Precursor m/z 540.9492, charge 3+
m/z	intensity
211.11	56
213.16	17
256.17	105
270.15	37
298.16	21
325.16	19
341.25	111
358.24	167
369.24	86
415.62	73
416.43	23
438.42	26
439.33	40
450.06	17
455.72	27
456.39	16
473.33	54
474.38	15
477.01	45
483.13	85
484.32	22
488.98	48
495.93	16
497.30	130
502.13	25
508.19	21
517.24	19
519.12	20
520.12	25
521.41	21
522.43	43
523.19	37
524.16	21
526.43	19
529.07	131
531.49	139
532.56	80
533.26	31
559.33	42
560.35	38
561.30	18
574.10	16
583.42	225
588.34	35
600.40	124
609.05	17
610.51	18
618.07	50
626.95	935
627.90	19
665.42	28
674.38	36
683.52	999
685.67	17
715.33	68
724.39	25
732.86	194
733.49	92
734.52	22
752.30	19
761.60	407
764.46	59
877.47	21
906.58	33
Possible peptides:
#1 VGVLSTAYN(deam)NKPNSR (strong, 95%)
Modifications: deamidation on N9 | Molecular formula: C69H113N21O24 | Explained intensity: 65% | Bonds covered: 8 of 14 | Protein: Pyridoxamine 5'-phosphate oxidase N-terminal domain-containing protein (NWMN_2282, A0A0H3KET0) | Measured neutral mass: 1619.826 Da
Peaks accounted for: b3 = 256.17, a4 = 341.25, y3-H2O or y6^2 = 358.24, b4 = 369.24, y7^2 = 415.62, y4 = 473.33, y4 M+1 = 474.38, y8^2 = 497.30, y10^2 or y5-H2O = 583.42, y11^2 = 626.95, y12^2 = 683.52, y13^2 = 732.86, y14^2 = 761.60, b9 = 906.58

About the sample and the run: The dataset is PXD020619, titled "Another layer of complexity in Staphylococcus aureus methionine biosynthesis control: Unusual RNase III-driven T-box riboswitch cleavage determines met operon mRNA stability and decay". Material from Staphylococcus aureus subsp. aureus str. Newman was analysed. Sample conditions: strain: Newman; material: cells; medium: chemically defined medium without methionine; treatment: methionine addition after methionine deprivation; dose: 10 mM methionine; time: 240 min after methionine addition; method: Orbitrap Elite, label-free. Proteins were cut into peptides with trypsin. Fragmentation was carried out by CID. The fragment scans are low resolution (about ±0.5 m/z).